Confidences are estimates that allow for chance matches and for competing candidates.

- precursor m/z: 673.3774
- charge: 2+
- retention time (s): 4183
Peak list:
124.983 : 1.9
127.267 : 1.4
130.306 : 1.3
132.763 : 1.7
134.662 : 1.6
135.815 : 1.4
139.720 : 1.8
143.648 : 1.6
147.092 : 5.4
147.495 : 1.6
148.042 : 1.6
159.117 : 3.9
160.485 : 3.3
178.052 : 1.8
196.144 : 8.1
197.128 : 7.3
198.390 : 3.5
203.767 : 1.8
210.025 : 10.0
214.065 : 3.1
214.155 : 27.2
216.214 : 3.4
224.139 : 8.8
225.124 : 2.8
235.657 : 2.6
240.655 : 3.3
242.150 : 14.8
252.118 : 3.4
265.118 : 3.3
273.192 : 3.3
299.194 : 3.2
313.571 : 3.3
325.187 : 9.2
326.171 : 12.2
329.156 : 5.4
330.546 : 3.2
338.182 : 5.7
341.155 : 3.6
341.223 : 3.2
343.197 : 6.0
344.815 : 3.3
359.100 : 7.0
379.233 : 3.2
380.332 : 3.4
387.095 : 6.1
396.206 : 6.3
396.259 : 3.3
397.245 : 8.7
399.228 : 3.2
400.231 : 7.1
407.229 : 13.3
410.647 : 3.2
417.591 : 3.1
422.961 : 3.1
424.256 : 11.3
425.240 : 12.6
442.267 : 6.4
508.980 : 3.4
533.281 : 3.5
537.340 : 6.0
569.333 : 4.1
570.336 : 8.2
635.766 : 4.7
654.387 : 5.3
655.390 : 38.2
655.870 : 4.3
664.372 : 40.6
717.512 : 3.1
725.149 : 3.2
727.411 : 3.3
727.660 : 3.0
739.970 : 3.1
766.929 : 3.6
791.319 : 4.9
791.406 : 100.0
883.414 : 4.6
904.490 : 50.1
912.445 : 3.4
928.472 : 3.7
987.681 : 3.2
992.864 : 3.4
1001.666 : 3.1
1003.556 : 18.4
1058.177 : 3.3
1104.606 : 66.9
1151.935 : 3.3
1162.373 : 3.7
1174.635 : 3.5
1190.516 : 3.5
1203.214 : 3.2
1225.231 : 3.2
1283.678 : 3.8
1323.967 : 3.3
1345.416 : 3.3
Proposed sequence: QITVLPLNEYR
How sure: 0.99
Other possibilities: n/a
Modified residues: none
Formula: C61H100N16O18
Calculated mass: 1344.7402 Da
Precursor error: +0.1 ppm
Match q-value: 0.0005
Matched peaks:
mz,ion
791.406,y6
1104.606,y9
904.490,y7
664.372,prec-H2O++
214.155,a2
1003.556,y8
242.150,b2
425.240,b4-NH3
326.171,b3-NH3
424.256,b4-H2O
325.187,b3-H2O
224.139,b2-H2O
442.267,b4
396.206,y6++
537.340,b5-H2O
343.197,b3
338.182,y2
225.124,b2-NH3

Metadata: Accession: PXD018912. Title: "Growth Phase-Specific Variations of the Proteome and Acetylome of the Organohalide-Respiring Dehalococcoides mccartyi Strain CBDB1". Sample organism: Dehalococcoides mccartyi CBDB1. Conditions of this sample: strain: CBDB1; material: cells; medium: carbonate-buffered synthetic medium with acetate, hydrogen and 1,2,3-trichlorobenzene. The proteins were cleaved with trypsin.